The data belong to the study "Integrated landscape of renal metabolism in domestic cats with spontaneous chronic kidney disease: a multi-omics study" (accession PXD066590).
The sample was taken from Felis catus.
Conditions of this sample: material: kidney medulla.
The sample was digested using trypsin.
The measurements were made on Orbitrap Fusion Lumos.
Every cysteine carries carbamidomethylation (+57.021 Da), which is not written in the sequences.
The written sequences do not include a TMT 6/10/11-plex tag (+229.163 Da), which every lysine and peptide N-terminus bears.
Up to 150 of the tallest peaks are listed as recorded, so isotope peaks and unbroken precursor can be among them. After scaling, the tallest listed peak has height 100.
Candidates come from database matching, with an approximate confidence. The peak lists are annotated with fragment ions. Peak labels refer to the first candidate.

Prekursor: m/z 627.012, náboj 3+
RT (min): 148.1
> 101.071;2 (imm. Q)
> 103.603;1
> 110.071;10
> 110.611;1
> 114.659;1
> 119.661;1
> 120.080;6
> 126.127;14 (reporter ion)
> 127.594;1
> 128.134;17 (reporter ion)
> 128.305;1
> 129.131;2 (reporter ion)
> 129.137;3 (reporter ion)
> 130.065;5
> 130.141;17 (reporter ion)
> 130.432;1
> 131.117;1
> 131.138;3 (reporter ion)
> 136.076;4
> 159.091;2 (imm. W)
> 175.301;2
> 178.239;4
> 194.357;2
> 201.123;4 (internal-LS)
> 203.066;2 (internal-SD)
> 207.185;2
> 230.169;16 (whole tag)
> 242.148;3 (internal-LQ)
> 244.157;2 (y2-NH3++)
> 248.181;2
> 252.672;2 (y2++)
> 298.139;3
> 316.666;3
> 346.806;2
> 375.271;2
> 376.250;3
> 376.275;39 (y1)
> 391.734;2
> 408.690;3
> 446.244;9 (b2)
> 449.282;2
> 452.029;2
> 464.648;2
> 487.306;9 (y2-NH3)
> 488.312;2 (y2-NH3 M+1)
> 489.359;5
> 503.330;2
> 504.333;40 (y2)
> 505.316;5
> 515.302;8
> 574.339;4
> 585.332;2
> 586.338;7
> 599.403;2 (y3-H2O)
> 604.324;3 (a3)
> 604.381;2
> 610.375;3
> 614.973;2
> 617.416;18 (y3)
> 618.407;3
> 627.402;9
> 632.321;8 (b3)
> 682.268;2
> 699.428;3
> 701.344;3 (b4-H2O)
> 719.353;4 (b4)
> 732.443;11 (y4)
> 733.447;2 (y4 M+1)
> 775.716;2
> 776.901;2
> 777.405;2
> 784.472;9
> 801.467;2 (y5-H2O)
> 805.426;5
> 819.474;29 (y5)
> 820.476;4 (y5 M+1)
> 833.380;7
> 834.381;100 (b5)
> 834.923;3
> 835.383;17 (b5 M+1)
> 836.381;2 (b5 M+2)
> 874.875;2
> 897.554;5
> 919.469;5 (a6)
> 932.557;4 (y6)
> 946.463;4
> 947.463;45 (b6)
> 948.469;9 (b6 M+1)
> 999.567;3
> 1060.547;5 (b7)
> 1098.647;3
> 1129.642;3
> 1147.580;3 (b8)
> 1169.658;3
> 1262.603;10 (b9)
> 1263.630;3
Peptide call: SEWSDLLSDLQK - very strong
Monoisotopic mass: 1878.0140 Da
Share of listed intensity explained: 72%
Bond coverage: 10 of 11
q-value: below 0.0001
Source protein: ATP-dependent 6-phosphofructokinase (PFKM, A0ABI8AH60)
Neutral mass: 1878.014 Da